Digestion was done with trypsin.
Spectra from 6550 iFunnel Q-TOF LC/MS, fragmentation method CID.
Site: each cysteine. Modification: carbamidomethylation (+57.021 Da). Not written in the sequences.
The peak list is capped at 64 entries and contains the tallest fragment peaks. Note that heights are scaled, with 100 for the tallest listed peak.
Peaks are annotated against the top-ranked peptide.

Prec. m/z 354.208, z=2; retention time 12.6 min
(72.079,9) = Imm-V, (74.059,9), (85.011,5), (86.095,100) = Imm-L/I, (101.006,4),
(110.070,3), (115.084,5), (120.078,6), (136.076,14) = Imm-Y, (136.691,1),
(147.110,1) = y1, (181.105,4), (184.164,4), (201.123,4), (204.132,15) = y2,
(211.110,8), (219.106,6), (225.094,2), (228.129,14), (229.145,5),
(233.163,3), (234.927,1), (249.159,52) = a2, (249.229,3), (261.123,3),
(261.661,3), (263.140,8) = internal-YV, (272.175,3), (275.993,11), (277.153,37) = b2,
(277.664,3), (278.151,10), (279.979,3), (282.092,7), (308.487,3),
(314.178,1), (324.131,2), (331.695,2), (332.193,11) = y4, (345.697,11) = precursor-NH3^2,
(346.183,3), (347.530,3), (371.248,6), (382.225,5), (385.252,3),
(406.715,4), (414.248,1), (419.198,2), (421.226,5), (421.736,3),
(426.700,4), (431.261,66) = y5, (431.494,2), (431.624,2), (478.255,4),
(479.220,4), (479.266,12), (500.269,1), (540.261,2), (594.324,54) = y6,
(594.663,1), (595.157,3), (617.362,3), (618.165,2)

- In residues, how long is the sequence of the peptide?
  Residue count: 7.

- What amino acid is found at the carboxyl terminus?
  Lysine, symbol K.

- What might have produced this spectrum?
  IYVAGGK
Match confidence: 0.95